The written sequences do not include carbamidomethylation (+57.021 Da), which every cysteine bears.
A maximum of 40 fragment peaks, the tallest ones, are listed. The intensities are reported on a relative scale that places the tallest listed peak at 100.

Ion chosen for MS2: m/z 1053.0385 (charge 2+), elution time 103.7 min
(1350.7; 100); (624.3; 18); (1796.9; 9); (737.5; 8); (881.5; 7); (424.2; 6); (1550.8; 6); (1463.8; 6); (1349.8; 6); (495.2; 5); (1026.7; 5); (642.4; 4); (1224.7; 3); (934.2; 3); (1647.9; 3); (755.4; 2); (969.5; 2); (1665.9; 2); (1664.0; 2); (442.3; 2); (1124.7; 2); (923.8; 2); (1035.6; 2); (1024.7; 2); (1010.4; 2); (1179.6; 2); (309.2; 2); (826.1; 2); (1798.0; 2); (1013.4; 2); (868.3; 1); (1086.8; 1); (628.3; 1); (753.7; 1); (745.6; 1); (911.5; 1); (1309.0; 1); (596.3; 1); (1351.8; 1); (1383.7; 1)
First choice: AGLAEISIPENEPGSSIMPGK(+8), probable
Molecular formula: C84[13C]6H149N21[15N]2O32S
Calculated mass: 2104.0602 Da
Share of listed intensity explained: 79%
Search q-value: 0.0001
From protein: Fumarate hydratase class II (fumC, P64172)
Residues: 302-322
Observed mass: 2104.062 Da
Residues the ladder does not order: A1-E5, P9-E12, P13-I17, P19-K21
Fragment annotation: y3 309.2, b5-18 424.2, b7-18 624.3, b7 642.4, b8-18 737.5, b8 755.4, y9 881.5, b12 1224.7, y13 1350.7, y13 13C 1351.8, y14 1463.8, y15 1550.8, b17-18 1647.9, y16 1664.0, b17 1665.9, b18 1796.9, b18 13C 1798.0

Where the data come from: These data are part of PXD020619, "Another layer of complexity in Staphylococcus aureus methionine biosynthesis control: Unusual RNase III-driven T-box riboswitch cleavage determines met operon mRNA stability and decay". Source organism: Staphylococcus aureus subsp. aureus str. Newman. Enzyme: trypsin. Fragmentation type: CID. Expect fragment mass errors of up to 0.5 m/z.